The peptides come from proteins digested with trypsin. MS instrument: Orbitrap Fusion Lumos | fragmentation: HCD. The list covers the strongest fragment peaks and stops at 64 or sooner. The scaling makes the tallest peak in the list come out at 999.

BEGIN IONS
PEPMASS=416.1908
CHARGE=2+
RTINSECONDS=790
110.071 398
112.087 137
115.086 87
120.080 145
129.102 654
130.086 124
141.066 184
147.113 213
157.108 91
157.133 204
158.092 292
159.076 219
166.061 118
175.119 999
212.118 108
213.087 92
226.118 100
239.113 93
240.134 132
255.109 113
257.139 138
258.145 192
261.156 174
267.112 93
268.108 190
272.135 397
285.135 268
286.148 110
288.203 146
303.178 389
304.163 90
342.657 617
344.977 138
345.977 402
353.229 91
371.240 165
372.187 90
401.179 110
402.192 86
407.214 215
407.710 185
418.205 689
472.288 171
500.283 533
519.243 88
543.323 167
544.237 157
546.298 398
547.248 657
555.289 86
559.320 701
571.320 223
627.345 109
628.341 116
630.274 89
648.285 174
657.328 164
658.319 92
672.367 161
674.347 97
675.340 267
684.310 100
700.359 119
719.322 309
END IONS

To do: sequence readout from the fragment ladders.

Neutral mass 830.367 Da (precursor m/z 416.1908, 2+).

The y-ion series, read from the C-terminus, with a start of 19.018 (water plus a proton):
y1 175.119: +156.101 = R
y ion 303.178: +128.059 = a mass that would fit Q, or A + G
y ion 418.205: +115.027 = D
y ion 547.248: +129.043 = E
y ion 684.310: +137.062 = H
How far from the last y ion to MH+? 147.06 = F

That gives FHED{128.059}R; these steps do not settle the rest.

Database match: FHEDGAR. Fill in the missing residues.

128.059 Da is GA, whose residues add up to 128.059.
Total: 830.367 Da calculated, 830.367 Da from the precursor.

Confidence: very strong
What each peak is: 110.071: imm(H), 112.087: imm(R-17), 120.080: imm(F), 157.108: y(1)-18, 158.092: y(1)-17, 175.119: y(1), 257.139: a(2), 285.135: b(2), 286.148: y(3)-17, 303.178: y(3), 342.657: y(6)^2, 401.179: y(4)-17, 418.205: y(4), 547.248: y(5), 684.310: y(6)
Apparently also in the isolation window: RITEAEKNER (3+), giving 304.163: y(2), 371.240: b(3), 500.283: b(4), 546.298: y(4), 571.320: b(5), 675.340: y(5), 700.359: b(6)